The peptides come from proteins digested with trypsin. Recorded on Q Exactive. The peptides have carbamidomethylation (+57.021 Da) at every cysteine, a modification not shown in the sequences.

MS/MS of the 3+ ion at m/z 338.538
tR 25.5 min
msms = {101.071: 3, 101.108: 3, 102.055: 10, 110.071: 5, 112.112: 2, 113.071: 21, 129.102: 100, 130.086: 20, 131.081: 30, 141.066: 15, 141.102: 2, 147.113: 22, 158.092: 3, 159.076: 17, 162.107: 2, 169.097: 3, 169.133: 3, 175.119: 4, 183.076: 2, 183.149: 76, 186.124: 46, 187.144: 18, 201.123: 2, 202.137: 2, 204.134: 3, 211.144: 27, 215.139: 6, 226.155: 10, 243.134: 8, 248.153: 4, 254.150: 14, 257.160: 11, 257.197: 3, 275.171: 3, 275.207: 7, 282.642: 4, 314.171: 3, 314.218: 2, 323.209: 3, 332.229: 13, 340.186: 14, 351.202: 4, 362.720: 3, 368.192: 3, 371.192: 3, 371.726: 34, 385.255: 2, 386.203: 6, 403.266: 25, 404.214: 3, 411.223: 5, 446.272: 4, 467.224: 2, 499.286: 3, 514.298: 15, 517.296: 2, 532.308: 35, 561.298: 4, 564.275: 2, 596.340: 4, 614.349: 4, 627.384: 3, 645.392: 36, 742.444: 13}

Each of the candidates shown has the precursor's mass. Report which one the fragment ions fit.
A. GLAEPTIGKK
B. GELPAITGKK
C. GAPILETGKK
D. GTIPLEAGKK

Answer: D

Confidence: 99%
Labelled peaks: {"immonium K": 101.108, "immonium E": 102.055, "y1-H2O": 129.102, "y1-NH3": 130.086, "a2": 131.081, "b2-H2O": 141.066, "y1": 147.113, "b2": 159.076, "internal IP-CO": 183.149, "internal GK": 186.124, "internal TI-CO": 187.144, "y4++": 202.137, "internal IP": 211.144, "internal TI": 215.139, "internal LE": 243.134, "y7+++": 248.153, "b3-H2O": 254.150, "internal AGK": 257.160, "y2-H2O": 257.197, "y2": 275.207, "internal LEA": 314.171, "y3-H2O": 314.218, "y3": 332.229, "internal PLE": 340.186, "b4-H2O": 351.202, "y7-H2O++": 362.720, "internal LEAG": 371.192, "y7++": 371.726, "y4-H2O": 385.255, "internal EAGK": 386.203, "y4": 403.266, "internal PLEA": 411.223, "y5-H2O": 514.298, "y5": 532.308, "internal PLEAGK": 596.340, "y6-H2O": 627.384, "y6": 645.392, "y7": 742.444}